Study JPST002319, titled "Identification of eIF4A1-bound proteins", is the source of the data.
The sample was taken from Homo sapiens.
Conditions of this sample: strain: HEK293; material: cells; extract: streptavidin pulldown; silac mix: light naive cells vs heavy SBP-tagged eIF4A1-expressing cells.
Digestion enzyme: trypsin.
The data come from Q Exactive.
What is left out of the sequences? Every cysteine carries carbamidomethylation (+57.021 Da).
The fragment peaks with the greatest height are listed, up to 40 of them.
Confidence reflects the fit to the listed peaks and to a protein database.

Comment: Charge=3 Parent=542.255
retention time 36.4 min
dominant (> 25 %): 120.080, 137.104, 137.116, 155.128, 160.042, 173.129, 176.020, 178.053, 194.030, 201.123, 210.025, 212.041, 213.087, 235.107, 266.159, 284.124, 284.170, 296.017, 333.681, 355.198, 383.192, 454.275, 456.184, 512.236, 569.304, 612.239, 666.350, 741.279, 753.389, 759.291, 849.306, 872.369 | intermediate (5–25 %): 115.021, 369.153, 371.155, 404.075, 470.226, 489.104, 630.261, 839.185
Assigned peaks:
137.116 → y1-H2O
155.128 → y1
266.159 → y2-H2O
284.124 → internal PDA
284.170 → y2
333.681 → y6++
369.153 → b4
371.155 → internal SPDA
383.192 → internal PDAV
454.275 → y4
456.184 → b5
512.236 → internal PDAVE
569.304 → y5
612.239 → b7-H2O
666.350 → y6
741.279 → b8-H2O
753.389 → y7
759.291 → b8
872.369 → b9
Leading candidate: SSGHSSSELSPDAVEK(+8.01)
Confidence: almost certain, 99%
Molecular formula: C59[13C]6H105N17[15N]2O29 | Theoretical neutral mass: 1623.7468 Da | Share of listed intensity explained: 54% | Backbone bonds with an ion: 9 of 15 | Neutral mass: 1623.743 Da